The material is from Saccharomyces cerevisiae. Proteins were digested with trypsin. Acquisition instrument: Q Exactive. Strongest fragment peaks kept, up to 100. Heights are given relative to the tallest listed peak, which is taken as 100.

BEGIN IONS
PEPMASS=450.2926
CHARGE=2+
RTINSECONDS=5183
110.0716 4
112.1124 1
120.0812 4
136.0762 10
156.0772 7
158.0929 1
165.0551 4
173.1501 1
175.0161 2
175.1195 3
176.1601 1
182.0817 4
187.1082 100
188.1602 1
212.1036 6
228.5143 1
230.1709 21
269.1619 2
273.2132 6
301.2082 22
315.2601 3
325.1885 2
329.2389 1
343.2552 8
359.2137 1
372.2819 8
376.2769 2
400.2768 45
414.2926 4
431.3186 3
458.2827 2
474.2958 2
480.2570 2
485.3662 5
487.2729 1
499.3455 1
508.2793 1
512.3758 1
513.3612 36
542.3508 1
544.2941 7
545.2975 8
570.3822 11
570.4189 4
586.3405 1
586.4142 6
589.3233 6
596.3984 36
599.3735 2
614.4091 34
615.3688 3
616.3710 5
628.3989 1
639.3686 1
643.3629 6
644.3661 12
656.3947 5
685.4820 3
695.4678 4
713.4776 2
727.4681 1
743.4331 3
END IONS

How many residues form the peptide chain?
7 residues in total.

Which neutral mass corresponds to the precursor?
898.571 Da; that is (m/z − 1.00728) times 2.

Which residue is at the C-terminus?
A, that is, alanine.

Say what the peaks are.
y2 187.1082 | b2 400.2768 | b4-H2O 596.3984 | b3 513.3612 | b4 614.4091 | b1 301.2082 | cleaved tag 230.1709 | a2 372.2819 | a4 586.4142 | a1 273.2132 | a3 485.3662 | b5-H2O 695.4678 | a5 685.4820 | b5 713.4776 | y6 599.3735

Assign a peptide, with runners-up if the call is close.
- [TMT6plex]-AVITVPA, 0.90

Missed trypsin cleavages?
No missed cleavages.

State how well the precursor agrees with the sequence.
Calc. m/z 450.2918, error +1.8 ppm.

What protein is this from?
Ribosome-associated molecular chaperone SSB2 (SSB2, P40150), residues 144 to 150 (shared; other genes: 2).